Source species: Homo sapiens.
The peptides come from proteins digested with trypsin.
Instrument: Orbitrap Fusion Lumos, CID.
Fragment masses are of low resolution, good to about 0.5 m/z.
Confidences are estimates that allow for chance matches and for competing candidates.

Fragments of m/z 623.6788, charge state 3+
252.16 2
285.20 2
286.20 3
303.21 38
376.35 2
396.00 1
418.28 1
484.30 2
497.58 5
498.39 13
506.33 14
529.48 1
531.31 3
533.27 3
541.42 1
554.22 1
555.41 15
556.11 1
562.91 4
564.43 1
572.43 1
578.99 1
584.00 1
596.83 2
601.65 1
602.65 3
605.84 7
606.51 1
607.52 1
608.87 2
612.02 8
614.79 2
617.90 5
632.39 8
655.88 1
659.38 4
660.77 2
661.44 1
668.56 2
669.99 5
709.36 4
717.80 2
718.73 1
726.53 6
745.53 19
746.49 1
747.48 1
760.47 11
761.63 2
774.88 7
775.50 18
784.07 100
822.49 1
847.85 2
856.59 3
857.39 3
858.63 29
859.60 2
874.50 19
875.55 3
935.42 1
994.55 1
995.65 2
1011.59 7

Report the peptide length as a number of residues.
The peptide is 14 residues long.

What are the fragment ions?
y2-NH3 (286.20); y2 (303.21); b7 2+ (498.39); y8 2+ (506.33); y4 (531.31); b3 (533.27); b8 2+ (555.41); y9 2+ (562.91); b9 2+ (605.84); b4 (632.39); y5 (659.38); b10 2+ (669.99); b11 2+ (726.53); b5 (745.53); b5 M+1 (746.49); y6 (760.47); y6 M+1 (761.63); b12 2+ (784.07); b6 (858.63); b6 M+1 (859.60); y7 (874.50); y7 M+1 (875.55); b7 (995.65); y8 (1011.59)

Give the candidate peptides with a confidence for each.
- [TMT6plex]-MTAVLLHNTQLDQR, 0.99

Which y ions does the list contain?
y2, y4, y5, y6, y7, y8 and y9.

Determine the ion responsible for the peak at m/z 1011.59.
The signal at m/z 1011.59 corresponds to y8, namely the last 8 residues (HNTQLDQR), charge 1+.

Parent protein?
Polyribonucleotide nucleotidyltransferase 1, mitochondrial (PNPT1, Q8TCS8), residues 702 to 715.

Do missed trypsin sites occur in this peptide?
Missed cleavages: none.